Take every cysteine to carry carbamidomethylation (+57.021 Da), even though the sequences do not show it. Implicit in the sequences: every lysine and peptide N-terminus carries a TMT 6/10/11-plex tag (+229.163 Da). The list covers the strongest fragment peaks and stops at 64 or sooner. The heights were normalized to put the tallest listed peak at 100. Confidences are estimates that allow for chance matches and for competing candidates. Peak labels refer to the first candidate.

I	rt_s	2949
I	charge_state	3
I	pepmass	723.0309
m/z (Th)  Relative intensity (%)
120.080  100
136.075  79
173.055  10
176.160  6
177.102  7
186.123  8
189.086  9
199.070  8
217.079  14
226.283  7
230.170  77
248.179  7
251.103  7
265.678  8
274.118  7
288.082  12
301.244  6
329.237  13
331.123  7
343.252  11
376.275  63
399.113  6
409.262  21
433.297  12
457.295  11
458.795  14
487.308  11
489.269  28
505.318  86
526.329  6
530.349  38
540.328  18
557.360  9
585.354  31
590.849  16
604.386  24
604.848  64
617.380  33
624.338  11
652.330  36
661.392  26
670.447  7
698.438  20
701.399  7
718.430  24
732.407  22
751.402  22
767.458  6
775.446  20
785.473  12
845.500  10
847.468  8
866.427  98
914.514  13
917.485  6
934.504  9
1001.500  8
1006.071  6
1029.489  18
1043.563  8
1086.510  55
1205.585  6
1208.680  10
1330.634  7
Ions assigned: {"376.28": "y1 +K", "505.32": "y2 +E", "604.39": "y3 +V", "718.43": "y4 +N", "847.47": "y5 +E", "934.50": "y6 +S", "329.24": "b1 +V", "489.27": "b2 +C", "652.33": "b3 +Y", "751.40": "b4 +V", "866.43": "b5 +D", "1029.49": "b6 +Y", "1086.51": "b7 +G", "487.31": "y2-18", "701.40": "y4-17", "917.49": "y6-17", "301.24": "a1", "624.34": "a3", "1001.50": "a6", "189.09": "int. SE-28", "199.07": "int. SE-18", "217.08": "int. SE", "331.12": "int. SEN", "120.08": "imm(F)", "136.08": "imm(Y)", "230.17": "intact tag"}
Best candidate: VCYVDYGFSENVEK
Confidence: 0.99
Also possible: none close
Modifications: only the fixed ones
Molecular formula: C92[13C]8H149N19[15N]2O30S
Theoretical neutral mass: 2166.0709 Da
Precursor mass error: -0.0 ppm
Bond coverage: 13 of 13
From protein: Tudor domain-containing protein 7 (TDRD7, Q8NHU6)
Location: 544-557
Protein's organism: Homo sapiens
Observed mass: 2166.071 Da
Residues whose order the peaks leave open: none

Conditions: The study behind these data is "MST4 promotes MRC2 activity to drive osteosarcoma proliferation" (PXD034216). The sample material stems from Homo sapiens. Peptides were generated by digestion with trypsin. Acquisition details: instrument Orbitrap Fusion, fragmentation HCD.